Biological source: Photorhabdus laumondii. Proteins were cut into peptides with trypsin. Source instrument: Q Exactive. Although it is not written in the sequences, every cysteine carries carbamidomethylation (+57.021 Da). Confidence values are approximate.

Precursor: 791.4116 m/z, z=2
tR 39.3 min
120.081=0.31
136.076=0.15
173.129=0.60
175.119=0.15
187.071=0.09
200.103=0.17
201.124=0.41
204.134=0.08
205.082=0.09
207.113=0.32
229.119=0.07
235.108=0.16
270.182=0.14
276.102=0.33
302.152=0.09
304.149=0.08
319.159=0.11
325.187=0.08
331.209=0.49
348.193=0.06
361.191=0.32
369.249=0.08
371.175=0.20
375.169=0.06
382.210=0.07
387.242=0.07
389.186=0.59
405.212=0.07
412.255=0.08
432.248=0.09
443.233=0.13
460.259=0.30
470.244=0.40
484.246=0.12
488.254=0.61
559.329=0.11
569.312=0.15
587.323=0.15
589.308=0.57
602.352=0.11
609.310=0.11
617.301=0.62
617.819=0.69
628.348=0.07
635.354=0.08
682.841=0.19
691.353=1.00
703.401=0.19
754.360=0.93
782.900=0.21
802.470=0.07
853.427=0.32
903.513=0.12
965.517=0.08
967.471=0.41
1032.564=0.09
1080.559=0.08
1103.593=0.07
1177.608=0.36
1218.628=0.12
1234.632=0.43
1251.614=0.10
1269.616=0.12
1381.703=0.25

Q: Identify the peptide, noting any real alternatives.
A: SIFGPLNVHGNDGVR
How sure: 99%
Could also be: none

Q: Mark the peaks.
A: 120.081 [imm F], 173.129 [a2+], 175.119 [y1+], 201.124 [b2+], 302.152 [FGP internal], 325.187 [PLN internal], 331.209 [y3+], 348.193 [b3+], 382.210 [GPLN internal], 405.212 [b4+], 589.308 [y11++], 609.310 [y12-NH3++], 617.301 [y6+], 617.819 [y12++], 682.841 [y13-NH3++], 691.353 [y13++], 754.360 [y7+], 782.900 [precursor-NH3++], 853.427 [y8+], 965.517 [b9+], 967.471 [y9+], 1080.559 [y10+], 1177.608 [y11+], 1234.632 [y12+], 1251.614 [b12+], 1381.703 [y13+]

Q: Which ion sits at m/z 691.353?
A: Identity of m/z 691.353: y13++ - the last 13 residues (FGPLNVHGNDGVR), charge 2+.

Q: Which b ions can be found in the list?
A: b2, b3, b4, b9 and b12.

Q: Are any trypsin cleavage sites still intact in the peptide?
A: Zero.